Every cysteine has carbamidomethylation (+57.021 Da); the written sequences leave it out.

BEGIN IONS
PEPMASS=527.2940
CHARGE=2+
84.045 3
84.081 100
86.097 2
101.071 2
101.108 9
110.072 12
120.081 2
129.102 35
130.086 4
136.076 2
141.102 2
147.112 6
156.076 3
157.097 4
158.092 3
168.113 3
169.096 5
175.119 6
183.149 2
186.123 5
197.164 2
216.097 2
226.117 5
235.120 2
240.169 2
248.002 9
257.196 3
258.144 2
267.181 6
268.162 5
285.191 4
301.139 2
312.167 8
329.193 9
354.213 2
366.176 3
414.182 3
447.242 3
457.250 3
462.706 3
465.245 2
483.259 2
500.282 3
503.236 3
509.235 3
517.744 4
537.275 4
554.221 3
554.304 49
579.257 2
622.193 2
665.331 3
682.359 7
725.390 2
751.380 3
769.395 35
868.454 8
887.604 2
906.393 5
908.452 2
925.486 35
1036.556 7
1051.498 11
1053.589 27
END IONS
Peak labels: [(175.12, "y(1)"), (329.19, "y(3)"), (457.25, "y(4)"), (554.30, "y(5)"), (682.36, "y(6)"), (769.40, "y(7)"), (868.45, "y(8)"), (925.49, "y(9)"), (186.12, "b(2)"), (285.19, "b(3)"), (500.28, "b(5)"), (725.39, "b(7)"), (158.09, "y(1)-NH3"), (312.17, "y(3)-NH3"), (537.28, "y(5)-NH3"), (665.33, "y(6)-NH3"), (751.38, "y(7)-H2O"), (908.45, "y(9)-NH3"), (168.11, "b(2)-H2O"), (169.10, "b(2)-NH3"), (267.18, "b(3)-H2O"), (268.16, "b(3)-NH3"), (354.21, "b(4)-H2O"), (483.26, "b(5)-NH3"), (101.11, "a(1)"), (257.20, "a(3)"), (129.10, "GV-CO internal"), (157.10, "GV internal"), (216.10, "SQ internal"), (226.12, "QP internal"), (84.05, "Q-NH3 immonium"), (84.08, "K-NH3 immonium"), (101.07, "Q immonium")]
Leading candidate: KGVSQPQPGR
Certainty: very high, 99%
Theoretical neutral mass: 1052.5727 Da
Precursor error: +0.7 ppm
Bonds covered: 8 of 9
Protein: Transgelin-2 (Tagln2, Q5XFX0)
Protein positions: 40-49
Observed mass: 1052.573 Da
Order not shown by the fragments: P8-G9

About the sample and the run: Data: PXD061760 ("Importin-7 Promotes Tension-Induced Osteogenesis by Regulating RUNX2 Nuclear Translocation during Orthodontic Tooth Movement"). Species sampled: Rattus norvegicus. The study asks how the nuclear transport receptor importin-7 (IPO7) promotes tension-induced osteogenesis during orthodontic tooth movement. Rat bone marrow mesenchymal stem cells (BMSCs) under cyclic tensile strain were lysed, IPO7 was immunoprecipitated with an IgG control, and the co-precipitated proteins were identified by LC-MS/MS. Conditions of this sample: material: bone marrow mesenchymal stem cells (lysate); pull-down: anti-IPO7 antibody; extract: immunoprecipitate. Proteolytic enzyme: trypsin. The mass spectrometer used for acquisition was Q Exactive. Note that fragments of known charge are reported as if singly charged.